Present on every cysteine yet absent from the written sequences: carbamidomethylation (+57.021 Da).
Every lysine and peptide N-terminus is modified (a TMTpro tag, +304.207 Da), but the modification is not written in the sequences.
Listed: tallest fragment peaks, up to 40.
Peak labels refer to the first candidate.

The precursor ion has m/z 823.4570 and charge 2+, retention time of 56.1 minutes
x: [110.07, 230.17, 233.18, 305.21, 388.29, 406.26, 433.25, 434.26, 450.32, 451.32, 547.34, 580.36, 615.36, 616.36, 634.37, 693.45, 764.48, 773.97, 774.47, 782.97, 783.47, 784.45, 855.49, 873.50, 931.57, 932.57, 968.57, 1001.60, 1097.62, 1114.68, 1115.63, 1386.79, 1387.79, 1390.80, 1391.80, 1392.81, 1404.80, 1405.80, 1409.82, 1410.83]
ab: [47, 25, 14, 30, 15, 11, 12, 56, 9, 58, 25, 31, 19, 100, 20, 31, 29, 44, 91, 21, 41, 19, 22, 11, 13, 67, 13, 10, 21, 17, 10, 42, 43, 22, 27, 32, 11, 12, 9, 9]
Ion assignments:
| m/z | ion |
|---|---|
| 451.32 | y1 +K |
| 580.36 | y2 +E |
| 693.45 | y3 +L |
| 764.48 | y4 +A |
| 932.57 | y6 +PA |
| 434.26 | b1 +E |
| 547.34 | b2 +L |
| 1001.60 | y7-H3PO4 |
| 1114.68 | y8-H3PO4 |
| 616.36 | b3-H3PO4 |
| 784.45 | b5-H3PO4 |
| 855.49 | b6-H3PO4 |
| 968.57 | b7-H3PO4 |
| 1097.62 | b8-H3PO4 |
| 406.26 | a1 |
| 774.47 | prec-H3PO4++ |
| 305.21 | whole tag |
Top candidate: ELS[Phospho]PAALEK
Certainty: near certain, 99%
Precursor error: +0.6 ppm
Share of listed intensity explained: 55%
Cleavages seen: 7 of 8
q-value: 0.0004
Source protein: Surfeit locus protein 6 (SURF6, O75683)
Position in protein: 136-144
Observed mass: 1644.899 Da
Residues whose order the peaks leave open: P4-A5

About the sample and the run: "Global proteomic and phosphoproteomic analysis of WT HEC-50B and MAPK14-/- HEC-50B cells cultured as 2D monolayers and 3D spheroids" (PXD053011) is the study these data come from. Sample from Homo sapiens. Experimental condition: strain: HEC-50B; material: cells; time: 12 days culture; extract: phosphopeptides (Fe-NTA enrichment); mixed conditions: wild type and MAPK14 knockout, 2D monolayer and 3D spheroid; fraction: 2. Enzymatic digestion was performed using trypsin. Instrument used: Orbitrap Exploris 480. Fragmentation used: HCD.